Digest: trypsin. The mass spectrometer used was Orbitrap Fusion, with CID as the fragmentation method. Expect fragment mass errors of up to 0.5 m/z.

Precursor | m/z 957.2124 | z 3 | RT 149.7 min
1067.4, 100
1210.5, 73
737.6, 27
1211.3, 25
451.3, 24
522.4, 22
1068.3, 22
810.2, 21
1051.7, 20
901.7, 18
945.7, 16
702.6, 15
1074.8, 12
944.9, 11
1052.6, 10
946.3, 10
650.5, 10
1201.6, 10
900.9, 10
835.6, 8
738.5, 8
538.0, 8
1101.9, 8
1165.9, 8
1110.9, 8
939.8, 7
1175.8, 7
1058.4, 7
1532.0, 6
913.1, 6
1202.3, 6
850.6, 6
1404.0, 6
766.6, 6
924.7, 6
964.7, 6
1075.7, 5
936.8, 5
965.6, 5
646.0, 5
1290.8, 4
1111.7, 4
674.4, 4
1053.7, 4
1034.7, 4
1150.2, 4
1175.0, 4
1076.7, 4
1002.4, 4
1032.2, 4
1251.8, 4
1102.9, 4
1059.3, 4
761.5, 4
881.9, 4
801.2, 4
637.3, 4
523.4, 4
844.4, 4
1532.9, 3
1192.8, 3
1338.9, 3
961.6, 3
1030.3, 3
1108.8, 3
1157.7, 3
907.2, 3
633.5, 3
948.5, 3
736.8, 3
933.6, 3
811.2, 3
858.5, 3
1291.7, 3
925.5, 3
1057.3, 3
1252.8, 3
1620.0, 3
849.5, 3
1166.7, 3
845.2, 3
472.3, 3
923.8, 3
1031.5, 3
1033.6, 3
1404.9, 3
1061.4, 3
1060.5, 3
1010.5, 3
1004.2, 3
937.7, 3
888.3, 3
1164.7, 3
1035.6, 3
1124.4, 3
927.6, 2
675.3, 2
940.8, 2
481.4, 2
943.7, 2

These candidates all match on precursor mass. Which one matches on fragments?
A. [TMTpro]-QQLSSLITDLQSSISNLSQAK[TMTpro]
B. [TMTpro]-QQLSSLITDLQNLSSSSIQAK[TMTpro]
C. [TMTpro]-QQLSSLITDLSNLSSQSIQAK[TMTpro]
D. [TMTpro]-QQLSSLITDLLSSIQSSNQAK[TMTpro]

A

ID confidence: high
Peak labels: 1067.4: b17++; 1210.5: b20++; 737.6: y4; 451.3: y1; 522.4: y2; 810.2: b12++; 1051.7: y7; 702.6: b10++; 1074.8: b7; 1052.6: y7 iso1; 650.5: y3; 738.5: y4 iso1; 538.0: b7++; 1101.9: b18-H2O++; 1175.8: b8; 1532.0: b11; 850.6: y5; 1404.0: b10; 964.7: y6; 1075.7: b7 iso1; 1290.8: b9; 1034.7: y7-NH3; 1251.8: y9; 761.5: b4; 523.4: y2 iso1; 1532.9: b11 iso1; 1338.9: y10; 961.6: b6; 1157.7: b8-H2O; 633.5: y3-NH3; 1291.7: b9 iso1; 1252.8: y9 iso1; 1404.9: b10 iso1; 1164.7: y8; 1035.6: y7-NH3 iso1